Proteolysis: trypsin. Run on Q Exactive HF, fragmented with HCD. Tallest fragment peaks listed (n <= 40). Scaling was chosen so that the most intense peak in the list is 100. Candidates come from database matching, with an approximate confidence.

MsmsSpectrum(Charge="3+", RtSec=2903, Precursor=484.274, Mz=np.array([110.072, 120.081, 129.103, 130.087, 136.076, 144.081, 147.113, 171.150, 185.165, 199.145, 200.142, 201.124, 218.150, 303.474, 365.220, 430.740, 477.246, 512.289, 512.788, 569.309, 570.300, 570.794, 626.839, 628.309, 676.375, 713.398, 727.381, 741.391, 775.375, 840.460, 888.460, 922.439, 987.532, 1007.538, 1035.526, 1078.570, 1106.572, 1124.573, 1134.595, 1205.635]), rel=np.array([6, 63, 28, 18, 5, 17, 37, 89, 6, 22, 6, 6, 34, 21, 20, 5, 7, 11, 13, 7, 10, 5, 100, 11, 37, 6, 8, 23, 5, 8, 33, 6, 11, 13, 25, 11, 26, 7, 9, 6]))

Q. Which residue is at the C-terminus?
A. K = lysine.

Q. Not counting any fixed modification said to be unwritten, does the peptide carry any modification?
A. No, nothing to report.

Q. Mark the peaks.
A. 147.113 [y1] | 218.150 [y2] | 365.220 [y3] | 512.289 [y4] | 512.788 [y8^2] | 570.300 [y9^2] | 626.839 [y10^2] | 676.375 [y11^2] | 199.145 [b2] | 129.103 [y1-H2O] | 130.087 [y1-NH3] | 200.142 [y2-H2O] | 201.124 [y2-NH3] | 1007.538 [y8-NH3] | 171.150 [a2] | 120.081 [immonium F]

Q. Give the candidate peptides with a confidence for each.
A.
1. VVLDRENIFFAK 99%

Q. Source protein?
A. Ubiquitin carboxyl-terminal hydrolase (Uch-L5, Q9XZ61), residues 68 to 79.

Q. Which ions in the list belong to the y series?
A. y1, y2, y3, y4, y8, y9, y10 and y11.

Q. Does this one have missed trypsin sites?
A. After R5; 1 in total.

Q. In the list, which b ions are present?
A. b2.